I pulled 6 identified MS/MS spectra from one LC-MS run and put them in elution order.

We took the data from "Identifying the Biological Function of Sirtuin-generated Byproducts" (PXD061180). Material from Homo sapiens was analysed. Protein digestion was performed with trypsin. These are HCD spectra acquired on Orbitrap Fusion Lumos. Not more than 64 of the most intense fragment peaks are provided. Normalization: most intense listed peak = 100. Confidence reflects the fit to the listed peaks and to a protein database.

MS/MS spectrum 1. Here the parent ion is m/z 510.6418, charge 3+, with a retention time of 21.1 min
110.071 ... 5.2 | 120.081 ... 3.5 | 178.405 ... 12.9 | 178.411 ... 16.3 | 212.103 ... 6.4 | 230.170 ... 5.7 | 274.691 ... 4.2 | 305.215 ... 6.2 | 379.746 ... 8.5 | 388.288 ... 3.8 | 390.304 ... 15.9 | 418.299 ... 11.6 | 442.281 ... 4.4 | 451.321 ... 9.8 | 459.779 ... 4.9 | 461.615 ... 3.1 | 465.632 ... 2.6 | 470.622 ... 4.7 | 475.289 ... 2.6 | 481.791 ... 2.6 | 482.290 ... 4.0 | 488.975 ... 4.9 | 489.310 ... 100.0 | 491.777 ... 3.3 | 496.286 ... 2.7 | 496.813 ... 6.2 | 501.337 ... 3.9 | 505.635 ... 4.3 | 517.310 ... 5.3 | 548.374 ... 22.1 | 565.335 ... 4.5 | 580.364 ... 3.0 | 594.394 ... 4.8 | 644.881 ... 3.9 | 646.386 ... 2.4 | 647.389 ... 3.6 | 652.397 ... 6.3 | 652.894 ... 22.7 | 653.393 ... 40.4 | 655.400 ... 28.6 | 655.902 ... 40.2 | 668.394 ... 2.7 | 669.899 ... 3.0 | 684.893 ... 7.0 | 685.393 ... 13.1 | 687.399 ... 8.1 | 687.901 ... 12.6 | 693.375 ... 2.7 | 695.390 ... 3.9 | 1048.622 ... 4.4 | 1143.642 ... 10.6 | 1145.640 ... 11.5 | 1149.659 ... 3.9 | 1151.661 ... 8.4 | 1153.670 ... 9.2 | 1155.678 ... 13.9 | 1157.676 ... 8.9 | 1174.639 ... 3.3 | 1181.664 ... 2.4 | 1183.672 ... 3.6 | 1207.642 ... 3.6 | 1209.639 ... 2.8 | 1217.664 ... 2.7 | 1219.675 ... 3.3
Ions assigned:
451.321  y1
548.374  y2
274.691  y2 2+
418.299  b1
565.335  b2
491.777  b5 2+
1048.622  y6-CH4SO
501.337  b2-CH4SO
390.304  a1
489.310  precursor-CH4SO 3+
120.081  immonium F
305.215  whole tag
Sequences that fit:
1. [TMTpro]-IM[Oxidation]FNRPK[TMTpro] (probable)
Formula: C57[13C]14H118N14[15N]4O16S; Calculated mass: 1528.9045 Da; Species: Homo sapiens

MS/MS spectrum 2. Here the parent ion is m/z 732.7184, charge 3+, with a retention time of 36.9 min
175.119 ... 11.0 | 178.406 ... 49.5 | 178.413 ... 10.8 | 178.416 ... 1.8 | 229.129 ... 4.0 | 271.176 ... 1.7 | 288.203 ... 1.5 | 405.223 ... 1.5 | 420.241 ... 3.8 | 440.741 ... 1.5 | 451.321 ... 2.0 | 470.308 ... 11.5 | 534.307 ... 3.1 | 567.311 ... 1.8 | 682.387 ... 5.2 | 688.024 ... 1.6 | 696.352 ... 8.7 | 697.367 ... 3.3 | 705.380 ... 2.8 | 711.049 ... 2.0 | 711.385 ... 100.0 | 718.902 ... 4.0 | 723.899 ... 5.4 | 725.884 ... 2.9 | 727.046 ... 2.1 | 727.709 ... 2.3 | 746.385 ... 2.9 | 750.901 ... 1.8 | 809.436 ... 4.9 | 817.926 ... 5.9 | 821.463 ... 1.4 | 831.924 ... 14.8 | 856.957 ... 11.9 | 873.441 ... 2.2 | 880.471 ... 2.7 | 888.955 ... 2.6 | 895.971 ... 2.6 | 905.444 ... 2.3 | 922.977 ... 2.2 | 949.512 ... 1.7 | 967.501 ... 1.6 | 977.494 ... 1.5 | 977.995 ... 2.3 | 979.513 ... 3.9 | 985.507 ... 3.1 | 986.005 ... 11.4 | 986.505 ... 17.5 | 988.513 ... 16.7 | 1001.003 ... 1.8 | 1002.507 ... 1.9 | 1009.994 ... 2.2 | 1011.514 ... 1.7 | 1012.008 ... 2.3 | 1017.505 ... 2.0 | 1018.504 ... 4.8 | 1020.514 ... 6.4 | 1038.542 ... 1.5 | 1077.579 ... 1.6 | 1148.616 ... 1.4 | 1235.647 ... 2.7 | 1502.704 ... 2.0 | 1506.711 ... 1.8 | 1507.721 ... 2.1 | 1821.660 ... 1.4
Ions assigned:
175.119  y1
288.203  y2
534.307  y4
746.385  y6
750.901  y13 2+
888.955  y15 2+
420.241  b1
567.311  b2
696.352  b3
809.436  b4
880.471  b5
967.501  b6
1038.542  b7
725.884  b10 2+
831.924  b12 2+
905.444  b13 2+
1011.514  b15 2+
271.176  y2-NH3
470.308  y4-CH4SO
682.387  y6-CH4SO
718.902  y13-CH4SO 2+
856.957  y15-CH4SO 2+
1002.507  b15-H2O 2+
711.385  precursor-CH4SO 3+
727.046  precursor-NH3 3+
1012.008  b15 2+ 13C
Sequences that fit:
1. [TMTpro]-DFELASAQQRPDM[Oxidation]VLR (secure)
Formula: C88[13C]7H155N25[15N]2O30S; Calculated mass: 2195.1329 Da; Species: Homo sapiens

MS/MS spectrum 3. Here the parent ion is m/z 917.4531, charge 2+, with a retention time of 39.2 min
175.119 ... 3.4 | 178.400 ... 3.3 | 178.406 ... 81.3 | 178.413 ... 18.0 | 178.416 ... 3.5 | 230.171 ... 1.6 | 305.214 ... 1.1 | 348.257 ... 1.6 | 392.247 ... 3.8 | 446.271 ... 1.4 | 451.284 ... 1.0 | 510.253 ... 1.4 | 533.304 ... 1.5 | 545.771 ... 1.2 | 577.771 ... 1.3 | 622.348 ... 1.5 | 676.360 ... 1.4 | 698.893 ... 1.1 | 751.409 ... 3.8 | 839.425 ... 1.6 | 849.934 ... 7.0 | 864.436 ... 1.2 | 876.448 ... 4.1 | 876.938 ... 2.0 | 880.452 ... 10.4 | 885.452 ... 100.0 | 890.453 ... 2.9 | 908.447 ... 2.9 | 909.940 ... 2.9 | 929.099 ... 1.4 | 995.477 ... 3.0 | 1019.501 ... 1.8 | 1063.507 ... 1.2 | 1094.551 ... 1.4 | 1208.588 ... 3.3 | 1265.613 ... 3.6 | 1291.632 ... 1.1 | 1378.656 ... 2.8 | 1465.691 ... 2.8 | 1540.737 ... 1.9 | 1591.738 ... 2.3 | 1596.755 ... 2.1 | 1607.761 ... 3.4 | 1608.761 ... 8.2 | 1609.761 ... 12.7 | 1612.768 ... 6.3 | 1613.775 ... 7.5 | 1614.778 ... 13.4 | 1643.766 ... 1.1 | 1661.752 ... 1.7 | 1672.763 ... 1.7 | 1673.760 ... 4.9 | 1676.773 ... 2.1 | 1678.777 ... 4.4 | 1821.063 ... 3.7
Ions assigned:
175.119  y1
446.271  y4
533.304  y5
751.409  y7
880.452  y8
995.477  y9
1094.551  y10
1208.588  y11
392.247  b1
839.425  b5
1291.632  y12-CH4SO
1378.656  y13-CH4SO
676.360  b4-CH4SO
890.453  b6-CH4SO
1019.501  b7-CH4SO
451.284  a2
885.452  precursor-CH4SO 2+
908.447  precursor-H2O 2+
305.214  whole tag
Sequences that fit:
1. [TMTpro]-SSM[Oxidation]NVDEAFSSLAR (probable)
Formula: C70[13C]7H125N19[15N]2O28S; Calculated mass: 1832.8899 Da; Species: Homo sapiens

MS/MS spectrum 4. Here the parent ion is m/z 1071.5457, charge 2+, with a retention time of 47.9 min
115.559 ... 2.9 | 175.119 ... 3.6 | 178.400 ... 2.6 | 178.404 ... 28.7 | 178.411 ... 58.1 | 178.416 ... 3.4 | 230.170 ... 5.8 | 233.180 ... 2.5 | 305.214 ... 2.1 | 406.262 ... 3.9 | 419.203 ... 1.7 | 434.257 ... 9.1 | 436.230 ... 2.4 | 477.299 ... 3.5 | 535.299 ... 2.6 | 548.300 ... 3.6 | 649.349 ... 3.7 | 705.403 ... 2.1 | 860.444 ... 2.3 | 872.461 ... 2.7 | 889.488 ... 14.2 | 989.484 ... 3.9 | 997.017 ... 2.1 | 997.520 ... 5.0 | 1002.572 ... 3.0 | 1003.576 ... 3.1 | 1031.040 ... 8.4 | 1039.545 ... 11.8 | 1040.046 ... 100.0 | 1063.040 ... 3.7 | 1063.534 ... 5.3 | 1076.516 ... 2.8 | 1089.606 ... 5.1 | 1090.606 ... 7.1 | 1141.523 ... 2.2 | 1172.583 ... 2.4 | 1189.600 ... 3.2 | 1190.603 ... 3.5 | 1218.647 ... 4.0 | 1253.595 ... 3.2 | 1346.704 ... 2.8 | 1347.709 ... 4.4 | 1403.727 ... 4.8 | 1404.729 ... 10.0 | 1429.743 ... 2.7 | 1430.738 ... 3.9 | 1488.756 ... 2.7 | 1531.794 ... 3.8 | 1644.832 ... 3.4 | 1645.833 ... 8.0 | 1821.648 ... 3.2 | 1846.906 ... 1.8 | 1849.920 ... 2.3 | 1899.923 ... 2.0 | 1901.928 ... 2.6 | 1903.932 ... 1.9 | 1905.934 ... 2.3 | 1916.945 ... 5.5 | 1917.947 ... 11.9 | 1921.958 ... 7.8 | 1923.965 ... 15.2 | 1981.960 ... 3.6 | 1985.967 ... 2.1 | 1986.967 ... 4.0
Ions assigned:
175.119  y1
436.230  y3
535.299  y4
705.403  y6
889.488  y8
1002.572  y9
1089.606  y10
1218.647  y11
1346.704  y12
434.257  b1
548.300  b2
649.349  b3
1253.595  b8
419.203  y3-NH3
872.461  y8-NH3
1429.743  y13-CH4SO
1644.832  y15-CH4SO
860.444  b5-CH4SO
989.484  b6-CH4SO
1076.516  b7-CH4SO
1189.600  b8-CH4SO
406.262  a1
1039.545  precursor-CH4SO 2+
1063.040  precursor-NH3 2+
305.214  whole tag
1003.576  y9 13C
1063.534  precursor-NH3 2+ 13C
1190.603  b8-CH4SO 13C
1347.709  y12 13C
1430.738  y13-CH4SO 13C
Sequences that fit:
1. [TMTpro]-ENTM[Oxidation]QESLPSGIVNFR (secure)
Formula: C85[13C]7H149N23[15N]2O31S; Calculated mass: 2141.0748 Da; Species: Homo sapiens

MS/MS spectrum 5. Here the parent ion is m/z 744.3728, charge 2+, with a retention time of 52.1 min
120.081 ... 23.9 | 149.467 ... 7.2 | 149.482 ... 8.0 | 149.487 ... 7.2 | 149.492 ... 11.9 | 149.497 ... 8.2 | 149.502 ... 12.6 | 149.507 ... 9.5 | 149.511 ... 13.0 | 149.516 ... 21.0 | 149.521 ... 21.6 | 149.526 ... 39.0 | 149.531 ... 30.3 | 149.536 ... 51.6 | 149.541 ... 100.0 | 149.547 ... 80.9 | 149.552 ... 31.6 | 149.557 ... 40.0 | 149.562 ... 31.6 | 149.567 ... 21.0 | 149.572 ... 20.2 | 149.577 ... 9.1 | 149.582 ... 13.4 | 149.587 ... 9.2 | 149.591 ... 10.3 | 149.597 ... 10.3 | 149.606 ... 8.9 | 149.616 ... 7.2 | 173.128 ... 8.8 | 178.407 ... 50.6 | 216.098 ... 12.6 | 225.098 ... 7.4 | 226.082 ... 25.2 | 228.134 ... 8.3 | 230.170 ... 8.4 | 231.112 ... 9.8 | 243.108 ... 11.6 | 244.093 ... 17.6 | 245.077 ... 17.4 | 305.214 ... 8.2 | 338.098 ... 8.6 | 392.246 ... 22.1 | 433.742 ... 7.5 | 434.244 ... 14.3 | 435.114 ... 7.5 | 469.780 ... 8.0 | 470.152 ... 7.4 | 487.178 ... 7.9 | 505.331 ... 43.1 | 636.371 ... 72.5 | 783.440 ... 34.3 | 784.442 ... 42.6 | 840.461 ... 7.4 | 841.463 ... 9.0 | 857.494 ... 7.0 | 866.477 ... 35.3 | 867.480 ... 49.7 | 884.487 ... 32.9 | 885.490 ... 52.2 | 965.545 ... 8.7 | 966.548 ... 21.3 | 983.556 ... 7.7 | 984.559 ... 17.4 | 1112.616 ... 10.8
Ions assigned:
392.246  b1
505.331  b2
636.371  b3
783.440  b4
884.487  b5
983.556  b6
245.077  y2-H2O
487.178  y4-H2O
866.477  b5-H2O
965.545  b6-H2O
120.081  immonium F
305.214  whole tag
Sequences that fit:
1. [TMTpro]-SIMFTVQNED (secure)
Formula: C58[13C]7H103N13[15N]2O22S; Calculated mass: 1486.7298 Da; Species: Homo sapiens

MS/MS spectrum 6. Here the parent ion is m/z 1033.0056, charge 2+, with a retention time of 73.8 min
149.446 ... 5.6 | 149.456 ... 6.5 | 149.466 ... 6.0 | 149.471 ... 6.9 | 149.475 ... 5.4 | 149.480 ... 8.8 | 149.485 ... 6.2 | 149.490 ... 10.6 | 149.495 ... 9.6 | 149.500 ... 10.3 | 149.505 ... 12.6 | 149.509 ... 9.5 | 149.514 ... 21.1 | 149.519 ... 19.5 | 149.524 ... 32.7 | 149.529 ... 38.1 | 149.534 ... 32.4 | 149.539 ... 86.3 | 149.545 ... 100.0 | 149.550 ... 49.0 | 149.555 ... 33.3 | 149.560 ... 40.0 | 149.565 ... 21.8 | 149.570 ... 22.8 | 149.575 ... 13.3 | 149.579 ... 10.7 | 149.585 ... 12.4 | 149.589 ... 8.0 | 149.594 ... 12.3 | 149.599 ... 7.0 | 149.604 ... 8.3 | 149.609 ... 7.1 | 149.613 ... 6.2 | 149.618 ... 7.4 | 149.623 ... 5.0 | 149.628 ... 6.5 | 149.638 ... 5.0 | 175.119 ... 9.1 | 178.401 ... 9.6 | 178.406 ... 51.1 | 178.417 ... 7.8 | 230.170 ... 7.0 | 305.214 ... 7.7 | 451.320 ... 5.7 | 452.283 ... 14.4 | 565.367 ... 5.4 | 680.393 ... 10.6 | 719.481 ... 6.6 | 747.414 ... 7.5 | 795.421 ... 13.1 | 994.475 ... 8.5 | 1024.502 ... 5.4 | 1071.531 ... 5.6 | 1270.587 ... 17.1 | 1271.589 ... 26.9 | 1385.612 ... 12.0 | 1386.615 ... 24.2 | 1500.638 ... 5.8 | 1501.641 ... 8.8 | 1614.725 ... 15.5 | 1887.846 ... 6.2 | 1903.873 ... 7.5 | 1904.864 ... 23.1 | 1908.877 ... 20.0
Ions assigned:
175.119  y1
747.414  y6
994.475  y8
1270.587  y10
1385.612  y11
1500.638  y12
452.283  b1
565.367  b2
680.393  b3
795.421  b4
1071.531  b6
305.214  whole tag
1501.641  y12 13C
Sequences that fit:
1. [TMTpro]-FLDDFESC[Carbamidomethyl]PALYQR (probable)
Formula: C87[13C]7H138N20[15N]2O28S; Calculated mass: 2063.9947 Da; Species: Homo sapiens